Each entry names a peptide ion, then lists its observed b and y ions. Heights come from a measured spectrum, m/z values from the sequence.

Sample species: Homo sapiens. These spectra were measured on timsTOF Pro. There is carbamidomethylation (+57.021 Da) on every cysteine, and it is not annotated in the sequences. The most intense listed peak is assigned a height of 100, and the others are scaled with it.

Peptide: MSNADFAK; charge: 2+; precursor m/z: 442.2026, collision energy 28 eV
218.150 44 y2
365.218 35 y3
551.282 67 y5
665.325 60 y6
752.357 100 y7

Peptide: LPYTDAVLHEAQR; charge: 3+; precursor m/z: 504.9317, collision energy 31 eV
374.207 33 b3
374.215 100 y3
503.257 45 y4
519.770 61 y9 2+
570.290 54 b10 2+
570.294 49 y10 2+
590.282 20 b5
640.316 80 y5
661.319 31 b6
700.352 84 y12 2+
753.400 57 y6
760.388 22 b7
852.469 30 y7
923.506 34 y8
1038.533 44 y9
1139.580 18 y10

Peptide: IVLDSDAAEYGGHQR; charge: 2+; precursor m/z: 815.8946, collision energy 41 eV
213.160 52 b2
303.178 64 y2
326.244 42 b3
440.236 47 y3
441.271 61 b4
497.258 49 y4
528.303 38 b5
554.279 35 y5
643.330 58 b6
714.367 62 b7
717.343 45 y6
846.385 17 y7
914.447 60 b9
917.422 100 y8
988.460 48 y9
1077.510 65 b10
1103.486 41 y10
1190.518 88 y11
1191.553 30 b12
1305.545 28 y12
1328.612 52 b13
1418.630 51 y13
1517.698 34 y14